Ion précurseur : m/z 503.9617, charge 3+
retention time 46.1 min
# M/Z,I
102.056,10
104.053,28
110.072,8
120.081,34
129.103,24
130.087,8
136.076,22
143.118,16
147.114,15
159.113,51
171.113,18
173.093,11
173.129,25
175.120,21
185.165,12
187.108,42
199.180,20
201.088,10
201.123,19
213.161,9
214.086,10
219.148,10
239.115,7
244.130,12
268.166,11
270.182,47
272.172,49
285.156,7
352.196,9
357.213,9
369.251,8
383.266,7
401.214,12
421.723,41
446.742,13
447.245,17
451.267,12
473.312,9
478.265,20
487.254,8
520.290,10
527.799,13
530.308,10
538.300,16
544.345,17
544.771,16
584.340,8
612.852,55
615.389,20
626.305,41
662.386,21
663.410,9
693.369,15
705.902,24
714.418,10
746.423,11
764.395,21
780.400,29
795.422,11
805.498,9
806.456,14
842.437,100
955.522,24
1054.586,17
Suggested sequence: VSVGIVLPTKDEPR - 0.99
PTMs: none
Calculated monoisotopic mass: 1508.8562 Da
Precursor mass error: +4.6 ppm
Protein: Sugar ABC transporter substrate-binding protein (chvE, A0ABT6TLF7)
Protein positions: 33-46
Order not fixed by the main ion series: P8-D11
Matched peaks: y1 175.120; y2 272.172; y3 401.214; y7 842.437; y7²⁺ 421.723; y8 955.522; y8²⁺ 478.265; y9 1054.586; y9²⁺ 527.799; y10²⁺ 584.340; y11²⁺ 612.852; y12²⁺ 662.386; y13²⁺ 705.902; b2 187.108; b3-H2O 268.166; a2 159.113; internal-GI-CO 143.118; internal-GI 171.113; internal-IV-CO 185.165; internal-IV 213.161; internal-KD 244.130; internal-VGI 270.182; internal-SVGI 357.213; internal-VGIV 369.251; internal-GIVL 383.266; immonium E 102.056
Probably mixed in: THLVSPEMAAAAAIK (3+), giving y1 147.114; b2 239.115; b3 352.196; b4 451.267; y5 473.312; b5 538.300; y6 544.345; y8 746.423; b7 764.395

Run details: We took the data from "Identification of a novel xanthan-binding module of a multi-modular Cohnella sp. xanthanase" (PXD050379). organism=Cohnella sp. Conditions of this sample: strain: 56 VKM B-36720; genome: JAZDQE000000000; material: culture supernatant (secretome); extract: in-gel tryptic digest. Proteins were digested with trypsin. Data were collected with HCD fragmentation on Q Exactive HF.